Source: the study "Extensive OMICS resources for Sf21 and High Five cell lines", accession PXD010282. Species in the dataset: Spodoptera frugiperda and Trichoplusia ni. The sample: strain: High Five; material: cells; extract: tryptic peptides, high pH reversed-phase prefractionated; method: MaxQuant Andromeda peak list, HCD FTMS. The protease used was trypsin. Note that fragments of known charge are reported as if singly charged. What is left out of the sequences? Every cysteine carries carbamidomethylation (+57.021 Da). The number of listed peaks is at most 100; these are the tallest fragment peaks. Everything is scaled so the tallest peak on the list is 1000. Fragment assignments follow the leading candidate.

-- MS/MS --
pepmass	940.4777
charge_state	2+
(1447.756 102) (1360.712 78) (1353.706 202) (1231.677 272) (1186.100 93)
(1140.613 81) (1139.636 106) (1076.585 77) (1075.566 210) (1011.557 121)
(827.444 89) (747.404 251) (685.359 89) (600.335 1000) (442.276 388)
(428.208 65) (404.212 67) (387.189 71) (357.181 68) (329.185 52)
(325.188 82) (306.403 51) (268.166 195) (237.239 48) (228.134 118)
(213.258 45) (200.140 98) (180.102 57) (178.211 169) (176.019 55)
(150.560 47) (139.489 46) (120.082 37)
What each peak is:
404.212  y3+ +QEK
600.335  y5+ +PV
747.404  y6+ +F
1075.566  y9+ +TNL
1231.677  y11+ +GV
1360.712  y12+ +E
1447.756  y13+ +S
387.189  y3-NH3+
268.166  b3-H2O+
200.140  int NL-CO
228.134  int NL
325.188  int PVQ
329.185  int TNL
120.082  imm F
Possible identities:
  ATLM[+15.9949]SEGVTNLFPVQEK, 90%
Elemental formula: C82H134N20O28S; Theoretical neutral mass: 1878.9397 Da; Mass error: +0.6 ppm; Protein match: ATP-dependent RNA helicase (LOC113496661, A0A7E5VTV9); Residues: 152-168; Protein's organism: Trichoplusia ni; Observed mass: 1878.941 Da; Residues whose order the peaks leave open: A1-M4, G7-V8, T9-L11, P13-V14, Q15-K17